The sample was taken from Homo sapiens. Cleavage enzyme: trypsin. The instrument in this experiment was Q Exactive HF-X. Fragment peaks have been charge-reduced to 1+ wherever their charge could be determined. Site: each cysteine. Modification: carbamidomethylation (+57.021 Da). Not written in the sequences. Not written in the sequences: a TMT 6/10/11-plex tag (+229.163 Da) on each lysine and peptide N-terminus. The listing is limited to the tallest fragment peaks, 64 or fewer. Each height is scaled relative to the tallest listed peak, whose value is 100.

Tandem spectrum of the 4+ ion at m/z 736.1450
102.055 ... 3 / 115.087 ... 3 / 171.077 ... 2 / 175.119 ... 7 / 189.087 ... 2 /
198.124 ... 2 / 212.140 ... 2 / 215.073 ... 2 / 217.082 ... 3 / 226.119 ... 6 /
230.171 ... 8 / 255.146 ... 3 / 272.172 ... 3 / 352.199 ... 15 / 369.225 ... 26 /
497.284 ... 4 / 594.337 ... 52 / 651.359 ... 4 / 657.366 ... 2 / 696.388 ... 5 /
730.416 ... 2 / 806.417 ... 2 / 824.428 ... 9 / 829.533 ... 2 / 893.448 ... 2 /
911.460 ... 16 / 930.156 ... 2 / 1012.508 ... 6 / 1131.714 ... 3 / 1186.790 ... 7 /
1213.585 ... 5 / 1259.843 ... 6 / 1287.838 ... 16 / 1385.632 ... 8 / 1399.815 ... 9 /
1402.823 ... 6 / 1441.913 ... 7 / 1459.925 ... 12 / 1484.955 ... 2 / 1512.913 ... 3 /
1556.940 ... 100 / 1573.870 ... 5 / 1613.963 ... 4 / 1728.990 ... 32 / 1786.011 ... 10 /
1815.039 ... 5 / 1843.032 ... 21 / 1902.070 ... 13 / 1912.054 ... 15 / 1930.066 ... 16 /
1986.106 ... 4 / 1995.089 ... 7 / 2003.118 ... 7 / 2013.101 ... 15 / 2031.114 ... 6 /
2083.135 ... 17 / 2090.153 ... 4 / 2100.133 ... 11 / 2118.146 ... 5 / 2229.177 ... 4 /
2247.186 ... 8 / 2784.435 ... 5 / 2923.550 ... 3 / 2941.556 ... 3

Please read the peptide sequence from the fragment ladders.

At charge 4+, a precursor m/z of 736.1450 gives a neutral mass of 2940.551 Da.

In the y series, reading runs from the C-terminus and begins at water plus a proton (19.018):
y1 175.119: +156.101 = R
y2 272.172: +97.053 = P
y3 369.225: +97.053 = P
y4 497.284: +128.059 = Q
y5 594.337: +97.053 = P
y7 824.428: +230.091 = a gap consistent with E + T, or M + V
y8 911.460: +87.032 = S
y9 1012.508: +101.048 = T
y(n) 1213.585: +201.077 = a gap consistent with N + S
y(n) 1385.632: +172.047 = a gap consistent with D + G
MH+ minus the last y ion: 1555.93 = an unassigned stretch

b ions in order from the N-terminus, measured from a proton (1.007):
b(n) 829.533: +828.526 = an unassigned stretch
b(n) 1186.790: +357.257 = K(+229.16)
b(n) 1287.838: +101.048 = T
b(n) 1441.913: +154.075 = a gap consistent with G + P
b(n) 1556.940: +115.027 = possibly D
b(n) 1613.963: +57.023 = G
b(n) 1728.990: +115.027 = D
b(n) 1786.011: +57.021 = G
b(n) 1843.032: +57.021 = G
b(n) 1930.066: +87.034 = S
b(n) 2031.114: +101.048 = T
b(n) 2118.146: +87.032 = S
b(n) 2247.186: +129.040 = E

The complement of y 594.337 lies 101.04 from b 2247.186: T

So far the sequence reads [gap 828.526]KT[gap 154.075][gap 115.027]GDGGSTSETPQPPR, with masses in place of the unread parts.

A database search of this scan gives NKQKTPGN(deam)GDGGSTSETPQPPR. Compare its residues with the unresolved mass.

828.526 Da is (tmt)-NK(tmt)Q, whose residues add up to 828.522.
154.075 Da is PG, whose residues add up to 154.074.
115.027 Da is N(deam), whose residues add up to 115.027.
The peptide's calculated mass is 2940.551 Da.

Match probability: 0.98
Explained peaks: 102.055 E immonium, 171.077 internal-ST-H2O, 175.119 y1, 189.087 internal-ST, 198.124 internal-PQ-CO, 217.082 internal-SE, 226.119 internal-PQ, 230.171 tag ion, 255.146 y2-NH3, 272.172 y2, 352.199 y3-NH3, 369.225 y3, 497.284 y4, 594.337 y5, 806.417 y7-H2O, 824.428 y7, 829.533 b3, 893.448 y8-H2O, 911.460 y8, 1012.508 y9, 1186.790 b4, 1213.585 y12, 1259.843 a5, 1287.838 b5, 1385.632 y14, 1441.913 b7, 1556.940 b8, 1613.963 b9, 1728.990 b10, 1786.011 b11, 1815.039 a12, 1843.032 b12, 1902.070 a13, 1912.054 b13-H2O, 1930.066 b13, 2003.118 a14, 2013.101 b14-H2O, 2031.114 b14, 2090.153 a15, 2100.133 b15-H2O, 2118.146 b15, 2229.177 b16-H2O, 2247.186 b16, 2941.556 p